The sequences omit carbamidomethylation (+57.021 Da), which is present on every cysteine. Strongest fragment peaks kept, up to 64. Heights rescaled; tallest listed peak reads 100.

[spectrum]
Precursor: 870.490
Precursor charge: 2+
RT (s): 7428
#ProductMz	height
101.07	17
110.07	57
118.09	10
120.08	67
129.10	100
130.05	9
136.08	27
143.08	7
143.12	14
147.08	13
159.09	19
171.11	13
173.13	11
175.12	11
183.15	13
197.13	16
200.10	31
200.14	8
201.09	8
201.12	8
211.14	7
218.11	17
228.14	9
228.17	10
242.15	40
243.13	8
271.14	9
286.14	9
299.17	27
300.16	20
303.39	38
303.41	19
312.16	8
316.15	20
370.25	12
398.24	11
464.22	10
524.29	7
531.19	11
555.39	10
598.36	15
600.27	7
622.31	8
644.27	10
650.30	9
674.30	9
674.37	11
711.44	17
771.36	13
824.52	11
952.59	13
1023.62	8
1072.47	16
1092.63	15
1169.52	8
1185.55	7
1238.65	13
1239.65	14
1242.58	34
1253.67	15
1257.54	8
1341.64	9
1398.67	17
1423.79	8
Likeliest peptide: AKLGEVILQADDVAQAV
Confidence: probable, 90%
Modifications: none
Explained intensity: 20%
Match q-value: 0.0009
Measured neutral mass: 1738.965 Da
Marked peaks: 299.17 y3-H2O, 300.16 y3-NH3, 711.44 b7, 101.07 imm. Q, 1253.67 b12, 598.36 b6, 171.11 y2-H2O, 771.36 y8-NH3, 952.59 b9, 370.25 b4, 824.52 b8, 118.09 y1, 200.14 b2, 1023.62 b10, 1423.79 b14

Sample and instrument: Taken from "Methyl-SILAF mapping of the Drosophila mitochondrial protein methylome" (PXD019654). This one is from Drosophila melanogaster. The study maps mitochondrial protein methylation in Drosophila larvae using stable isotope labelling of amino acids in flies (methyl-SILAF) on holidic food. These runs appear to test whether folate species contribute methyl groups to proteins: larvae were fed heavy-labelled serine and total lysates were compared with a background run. The digesting enzyme was trypsin. The peptide ions were fragmented by HCD.